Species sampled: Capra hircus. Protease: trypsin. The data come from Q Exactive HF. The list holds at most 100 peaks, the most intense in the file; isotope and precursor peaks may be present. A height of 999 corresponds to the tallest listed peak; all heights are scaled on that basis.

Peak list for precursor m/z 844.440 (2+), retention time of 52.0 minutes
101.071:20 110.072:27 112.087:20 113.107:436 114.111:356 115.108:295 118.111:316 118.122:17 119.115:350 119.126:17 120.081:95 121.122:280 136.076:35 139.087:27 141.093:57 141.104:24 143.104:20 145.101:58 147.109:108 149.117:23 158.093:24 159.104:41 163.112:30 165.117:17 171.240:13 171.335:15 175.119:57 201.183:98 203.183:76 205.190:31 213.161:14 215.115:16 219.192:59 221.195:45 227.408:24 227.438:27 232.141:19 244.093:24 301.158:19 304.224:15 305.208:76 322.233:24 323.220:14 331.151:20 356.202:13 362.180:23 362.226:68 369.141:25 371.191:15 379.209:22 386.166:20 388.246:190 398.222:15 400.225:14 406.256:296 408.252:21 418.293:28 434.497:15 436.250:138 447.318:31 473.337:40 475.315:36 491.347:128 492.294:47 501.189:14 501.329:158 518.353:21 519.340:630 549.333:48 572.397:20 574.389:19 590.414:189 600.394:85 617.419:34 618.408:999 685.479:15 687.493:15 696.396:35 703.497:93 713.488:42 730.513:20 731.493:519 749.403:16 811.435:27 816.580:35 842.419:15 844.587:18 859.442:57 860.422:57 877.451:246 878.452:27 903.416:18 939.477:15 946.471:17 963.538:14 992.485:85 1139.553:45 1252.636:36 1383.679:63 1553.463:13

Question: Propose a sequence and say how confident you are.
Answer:
#1 [+304.2054]-MLFN[+0.9840]QQELFGR	99%

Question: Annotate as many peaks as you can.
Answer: 101.071 -> imm(Q), 112.087 -> imm(R-NH3), 113.107 -> reporter, 114.111 -> reporter, 115.108 -> reporter, 118.111 -> reporter, 118.122 -> reporter, 119.115 -> reporter, 121.122 -> reporter, 158.093 -> y1-NH3, 175.119 -> y1, 215.115 -> y2-NH3, 232.141 -> y2, 362.180 -> y3-NH3, 379.209 -> y3, 408.252 -> a1, 436.250 -> b1, 492.294 -> y4, 549.333 -> b2, 696.396 -> b3, 749.403 -> y6, 811.435 -> b4, 859.442 -> y7-H2O, 860.422 -> y7-NH3, 877.451 -> y7, 878.452 -> y7 isotope, 939.477 -> b5, 992.485 -> y8, 1139.553 -> y9, 1252.636 -> y10

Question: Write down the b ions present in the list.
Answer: b1, b2, b3, b4 and b5.

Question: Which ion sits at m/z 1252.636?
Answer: m/z 1252.636 = y10; the last 10 residues (LFNQQELFGR), charge 1+.

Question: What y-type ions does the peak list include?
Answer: y1, y2, y3, y4, y6, y7, y8, y9 and y10.

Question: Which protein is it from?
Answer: Transferrin-like domain-containing protein (LOC102172488, A0A452EW27), residues 625 to 635; it is shared, with other genes numbering 2.